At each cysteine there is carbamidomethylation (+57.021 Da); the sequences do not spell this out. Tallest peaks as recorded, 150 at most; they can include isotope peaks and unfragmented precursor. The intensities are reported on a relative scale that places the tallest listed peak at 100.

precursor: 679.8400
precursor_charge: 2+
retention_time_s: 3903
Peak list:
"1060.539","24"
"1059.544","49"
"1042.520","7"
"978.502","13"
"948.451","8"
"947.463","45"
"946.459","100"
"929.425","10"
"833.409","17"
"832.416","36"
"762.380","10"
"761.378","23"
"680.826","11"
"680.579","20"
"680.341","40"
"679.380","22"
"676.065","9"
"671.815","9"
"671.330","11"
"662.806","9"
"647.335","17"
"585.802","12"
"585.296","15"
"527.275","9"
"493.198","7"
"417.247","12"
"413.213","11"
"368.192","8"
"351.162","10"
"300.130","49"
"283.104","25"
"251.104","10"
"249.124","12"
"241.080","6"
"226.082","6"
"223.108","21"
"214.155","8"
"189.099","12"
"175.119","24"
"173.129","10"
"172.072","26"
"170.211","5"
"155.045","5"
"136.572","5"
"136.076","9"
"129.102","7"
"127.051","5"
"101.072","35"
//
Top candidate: GNQLNANTELER, 0.99
PTMs: none; Chemical formula: C54H91N19O22; Monoisotopic mass: 1357.6586 Da; Precursor error: +5.0 ppm; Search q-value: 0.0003; Protein's organism: Saccharomyces cerevisiae; Precursor neutral mass: 1357.665 Da; Stretches of unproven order: G1-N2, T8-E9, L10-E11
Fragment matches: 946.459 y8 | 300.130 b3 | 1059.544 y9 | 947.463 y8 isotope | 832.416 y7 | 101.072 Imm-Q | 172.072 b2 | 283.104 b3-NH3 | 175.119 y1 | 1060.539 y9 isotope | 761.378 y6 | 647.335 y5 | 585.296 y10-H2O++ | 417.247 y3 | 585.802 y10-H2O++ isotope | 413.213 b4 | 929.425 y8-NH3 | 762.380 y6 isotope | 1042.520 y9-NH3 | 155.045 b2-NH3

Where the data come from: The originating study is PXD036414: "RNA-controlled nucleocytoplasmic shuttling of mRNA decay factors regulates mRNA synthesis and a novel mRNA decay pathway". The sample material stems from Saccharomyces cerevisiae. Recorded for this sample: treatment: anti-FLAG pull-down (bait Xrn1-FLAG); extract: SDS-PAGE in-gel tryptic digest. Protease for the digest: trypsin. Spectra from Q Exactive, fragmentation method HCD.